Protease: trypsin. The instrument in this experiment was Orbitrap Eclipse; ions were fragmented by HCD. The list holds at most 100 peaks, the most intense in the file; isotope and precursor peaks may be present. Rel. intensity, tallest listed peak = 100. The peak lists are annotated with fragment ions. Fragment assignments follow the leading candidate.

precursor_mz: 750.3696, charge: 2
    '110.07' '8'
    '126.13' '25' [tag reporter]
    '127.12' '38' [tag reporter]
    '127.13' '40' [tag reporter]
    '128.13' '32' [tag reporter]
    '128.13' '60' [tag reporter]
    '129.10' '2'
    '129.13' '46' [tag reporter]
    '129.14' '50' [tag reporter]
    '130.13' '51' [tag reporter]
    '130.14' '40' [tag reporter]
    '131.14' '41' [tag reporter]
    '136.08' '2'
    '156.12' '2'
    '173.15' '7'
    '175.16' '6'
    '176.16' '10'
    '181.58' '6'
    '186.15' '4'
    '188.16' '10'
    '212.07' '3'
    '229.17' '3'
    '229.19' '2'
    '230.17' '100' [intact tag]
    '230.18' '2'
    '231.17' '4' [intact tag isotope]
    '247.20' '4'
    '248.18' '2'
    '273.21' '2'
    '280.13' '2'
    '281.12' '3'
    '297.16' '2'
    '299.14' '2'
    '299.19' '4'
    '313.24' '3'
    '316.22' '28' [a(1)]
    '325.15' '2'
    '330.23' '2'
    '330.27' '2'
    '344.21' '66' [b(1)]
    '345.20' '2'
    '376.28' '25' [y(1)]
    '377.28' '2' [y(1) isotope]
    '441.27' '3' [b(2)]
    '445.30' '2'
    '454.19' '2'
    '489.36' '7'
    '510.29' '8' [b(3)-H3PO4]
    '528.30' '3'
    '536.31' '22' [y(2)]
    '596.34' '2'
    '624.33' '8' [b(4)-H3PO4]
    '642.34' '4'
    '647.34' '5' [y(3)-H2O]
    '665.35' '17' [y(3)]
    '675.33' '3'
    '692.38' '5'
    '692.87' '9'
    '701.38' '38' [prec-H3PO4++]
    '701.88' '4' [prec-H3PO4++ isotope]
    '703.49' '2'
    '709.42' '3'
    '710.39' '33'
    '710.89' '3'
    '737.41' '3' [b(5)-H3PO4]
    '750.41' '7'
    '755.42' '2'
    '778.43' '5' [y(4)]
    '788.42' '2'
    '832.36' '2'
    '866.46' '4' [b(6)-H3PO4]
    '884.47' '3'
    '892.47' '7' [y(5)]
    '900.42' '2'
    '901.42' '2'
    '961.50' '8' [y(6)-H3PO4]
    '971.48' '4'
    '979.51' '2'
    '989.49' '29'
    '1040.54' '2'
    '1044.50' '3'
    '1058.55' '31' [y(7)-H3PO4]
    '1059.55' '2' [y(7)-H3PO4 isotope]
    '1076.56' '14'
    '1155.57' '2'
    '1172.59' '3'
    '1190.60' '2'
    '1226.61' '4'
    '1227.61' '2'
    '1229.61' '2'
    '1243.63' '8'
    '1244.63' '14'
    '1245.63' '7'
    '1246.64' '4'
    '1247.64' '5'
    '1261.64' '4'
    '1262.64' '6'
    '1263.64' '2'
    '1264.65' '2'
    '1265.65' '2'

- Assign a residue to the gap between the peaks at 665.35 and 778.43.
  The spacing of 113.08 matches leucine or isoleucine (L/I), whose residue mass is 113.08.

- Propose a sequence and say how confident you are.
  (+229.16)-NPS(+79.97)NIEC(+57.02)K(+229.16)
Est. probability: 0.99
Other candidates: none in contention

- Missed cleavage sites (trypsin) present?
  The peptide contains none.

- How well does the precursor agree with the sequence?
  The m/z calculates to 750.3701, so the error is -0.7 ppm.

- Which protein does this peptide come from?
  Atypical protein kinase, ABC-1 family, putative (PF3D7_1414500, A0A144A1E4), residues 1723 to 1730.

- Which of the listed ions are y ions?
  y1, y2, y3, y4 and y5.